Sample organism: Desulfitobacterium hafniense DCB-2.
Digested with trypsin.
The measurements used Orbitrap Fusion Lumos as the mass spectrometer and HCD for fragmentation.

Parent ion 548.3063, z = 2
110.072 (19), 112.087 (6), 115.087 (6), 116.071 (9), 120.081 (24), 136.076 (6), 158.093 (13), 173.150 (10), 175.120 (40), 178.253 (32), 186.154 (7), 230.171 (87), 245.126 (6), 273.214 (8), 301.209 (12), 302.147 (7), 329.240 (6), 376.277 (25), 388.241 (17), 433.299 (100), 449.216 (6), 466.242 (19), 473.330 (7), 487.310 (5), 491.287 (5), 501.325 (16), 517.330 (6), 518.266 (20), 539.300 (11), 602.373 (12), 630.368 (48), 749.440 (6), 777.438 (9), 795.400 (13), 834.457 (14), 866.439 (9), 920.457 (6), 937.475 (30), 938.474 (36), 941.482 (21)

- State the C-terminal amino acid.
  R, arginine.

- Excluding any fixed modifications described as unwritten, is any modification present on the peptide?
  Yes. On the peptide: a TMT 6/10/11-plex tag on the N-terminus.

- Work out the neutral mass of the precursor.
  That works out to 1094.598 Da: (m/z − 1.00728) × 2.

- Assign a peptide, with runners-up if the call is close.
  [+229.1629]-ASLEFGSR 0.99

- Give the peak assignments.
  [(175.120, "y1"), (466.242, "y4"), (795.400, "y7"), (301.209, "b1"), (388.241, "b2"), (501.325, "b3"), (630.368, "b4"), (777.438, "b5"), (834.457, "b6"), (158.093, "y1-NH3"), (245.126, "y2-NH3"), (302.147, "y3-NH3"), (449.216, "y4-NH3"), (273.214, "a1"), (473.330, "a3"), (602.373, "a4"), (749.440, "a5"), (539.300, "prec-H2O 2+"), (112.087, "R-NH3 immonium"), (120.081, "F immonium"), (230.171, "cleaved tag")]

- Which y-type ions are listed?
  y1, y4 and y7.